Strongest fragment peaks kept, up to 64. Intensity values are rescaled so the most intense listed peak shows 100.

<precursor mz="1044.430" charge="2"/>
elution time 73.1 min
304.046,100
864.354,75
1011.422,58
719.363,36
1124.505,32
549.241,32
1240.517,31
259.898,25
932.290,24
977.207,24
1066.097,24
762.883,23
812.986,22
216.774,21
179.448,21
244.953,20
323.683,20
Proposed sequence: AAVDDDDFDLFGEESAEDK (possible, 60%)
Assigned peaks: 549.241 is y(5), 864.354 is y(8), 1011.422 is y(9), 1124.505 is y(10)

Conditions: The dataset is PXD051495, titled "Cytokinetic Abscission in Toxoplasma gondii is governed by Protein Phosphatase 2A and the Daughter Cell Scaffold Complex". The sample derives from Toxoplasma gondii. Protease: trypsin. The instrument was Q Exactive HF.